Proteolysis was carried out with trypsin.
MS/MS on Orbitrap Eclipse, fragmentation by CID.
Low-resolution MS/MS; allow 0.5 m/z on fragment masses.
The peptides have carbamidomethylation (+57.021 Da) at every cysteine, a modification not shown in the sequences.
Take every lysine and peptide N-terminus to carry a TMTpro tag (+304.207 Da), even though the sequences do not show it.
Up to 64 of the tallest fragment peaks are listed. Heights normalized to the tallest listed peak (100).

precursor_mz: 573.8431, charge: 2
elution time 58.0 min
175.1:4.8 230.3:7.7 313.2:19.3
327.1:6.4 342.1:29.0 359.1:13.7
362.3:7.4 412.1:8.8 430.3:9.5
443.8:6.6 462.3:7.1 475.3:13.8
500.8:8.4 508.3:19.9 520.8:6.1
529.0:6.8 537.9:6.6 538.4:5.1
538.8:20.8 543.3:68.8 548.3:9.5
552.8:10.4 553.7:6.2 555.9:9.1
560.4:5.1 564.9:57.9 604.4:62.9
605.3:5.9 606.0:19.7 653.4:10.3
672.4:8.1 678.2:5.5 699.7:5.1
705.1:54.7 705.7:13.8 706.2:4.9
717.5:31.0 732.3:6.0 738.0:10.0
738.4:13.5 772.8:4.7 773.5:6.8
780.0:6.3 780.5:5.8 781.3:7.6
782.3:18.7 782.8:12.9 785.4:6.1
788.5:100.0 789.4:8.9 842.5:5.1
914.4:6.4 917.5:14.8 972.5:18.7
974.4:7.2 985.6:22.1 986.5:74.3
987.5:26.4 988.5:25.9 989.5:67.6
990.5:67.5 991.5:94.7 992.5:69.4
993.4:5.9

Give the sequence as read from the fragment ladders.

Neutral mass 1145.672 Da (precursor m/z 573.8431, 2+).

y series, read from the C-terminus, beginning at water plus a proton (19.018):
y1 175.1: +156.1 = R
y3 359.1: +184.0 = perhaps A + L/I, or P + S (order unknown)
y4 430.3: +71.2 = A
y5 543.3: +113.0 = L/I
y6 672.4: +129.1 = E
y7 785.4: +113.0 = L/I
Mass difference, last y ion to MH+: 361.3 = G with the terminal +304.21

From the N-terminus, the b series, with one proton (1.007) as its origin:
b1 362.3: +361.3 = G with the terminal +304.21
b2 475.3: +113.0 = L/I
b3 604.4: +129.1 = E
b4 717.5: +113.1 = L/I
b5 788.5: +71.0 = A
b7 972.5: +184.0 = perhaps A + L/I, or P + S (order unknown)
Delta mass, final b ion to full peptide (MH+ minus water): 156.2 = R

Partial sequence: GLELA[184.0]R. Any L could be I.

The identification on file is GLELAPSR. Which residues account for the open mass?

PS weighs 184.085, for the gap of 184.0.
Peptide mass: 1145.673 Da (calculated).

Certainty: 0.99
Annotation:
y1+: 175.1
y3-NH3+: 342.1
y3+: 359.1
b1+: 362.3
y4+: 430.3
b2+: 475.3
y5+: 543.3
prec-H2O++: 564.9
b3+: 604.4
b3+ isotope: 605.3
y6+: 672.4
b4+: 717.5
y7+: 785.4
b5+: 788.5
b5+ isotope: 789.4
b7+: 972.5